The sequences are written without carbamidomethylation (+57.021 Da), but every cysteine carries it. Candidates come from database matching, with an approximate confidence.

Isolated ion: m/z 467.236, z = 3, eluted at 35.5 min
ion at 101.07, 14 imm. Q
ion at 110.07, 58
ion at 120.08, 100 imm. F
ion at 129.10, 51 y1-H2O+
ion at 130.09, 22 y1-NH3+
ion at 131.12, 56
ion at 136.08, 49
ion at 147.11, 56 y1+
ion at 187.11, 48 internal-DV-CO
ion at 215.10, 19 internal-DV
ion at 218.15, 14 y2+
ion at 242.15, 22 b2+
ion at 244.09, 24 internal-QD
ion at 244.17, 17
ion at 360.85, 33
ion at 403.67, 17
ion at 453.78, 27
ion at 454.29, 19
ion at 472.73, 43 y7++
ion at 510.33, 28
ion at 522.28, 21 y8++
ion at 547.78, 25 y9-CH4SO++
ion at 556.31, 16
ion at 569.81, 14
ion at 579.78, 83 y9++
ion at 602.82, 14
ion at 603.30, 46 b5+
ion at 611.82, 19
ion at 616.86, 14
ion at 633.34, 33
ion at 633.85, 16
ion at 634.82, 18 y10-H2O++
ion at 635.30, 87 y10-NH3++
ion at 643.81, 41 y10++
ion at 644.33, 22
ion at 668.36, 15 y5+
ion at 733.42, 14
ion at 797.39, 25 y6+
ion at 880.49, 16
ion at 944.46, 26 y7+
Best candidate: LQDVFEM[Oxidation]RFAK [0.90]
Elemental formula: C63H98N16O18S | Monoisotopic mass: 1398.6966 Da | Explained intensity: 62%

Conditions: The sample material stems from Homo sapiens. The proteins were cleaved with trypsin. Fragmentation mode: HCD.